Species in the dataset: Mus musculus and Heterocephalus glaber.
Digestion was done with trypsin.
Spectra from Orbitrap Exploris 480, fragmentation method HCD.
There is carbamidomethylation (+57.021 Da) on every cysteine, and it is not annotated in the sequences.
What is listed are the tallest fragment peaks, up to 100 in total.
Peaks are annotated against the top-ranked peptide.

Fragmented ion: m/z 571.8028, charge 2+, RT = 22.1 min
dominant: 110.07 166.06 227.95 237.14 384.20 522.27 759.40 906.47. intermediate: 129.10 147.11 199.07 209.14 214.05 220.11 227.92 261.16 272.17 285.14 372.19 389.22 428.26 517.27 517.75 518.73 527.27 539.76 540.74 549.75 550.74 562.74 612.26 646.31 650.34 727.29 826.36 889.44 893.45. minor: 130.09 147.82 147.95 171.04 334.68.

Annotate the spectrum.
147.11: y1 +K | 261.16: y2 +N | 389.22: y3 +Q | 517.27: y4 +Q | 646.31: y5 +E | 759.40: y6 +L | 906.47: y7 +F | 522.27: y8^2+ +H | 237.14: b2 +VH | 384.20: b3 +F | 129.10: y1-18 | 130.09: y1-17 | 372.19: y3-17 | 889.44: y7-17 | 209.14: a2 | 285.14: int. HF | 527.27: int. HFLE | 110.07: imm H

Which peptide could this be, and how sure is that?
#1 VHFLEQQNK, 0.99

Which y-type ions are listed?
y1, y2, y3, y4, y5, y6, y7 and y8.

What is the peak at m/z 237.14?
That's b2 at m/z 237.14, in other words the first 2 residues (VH), charge 1+.

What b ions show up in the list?
b2 and b3.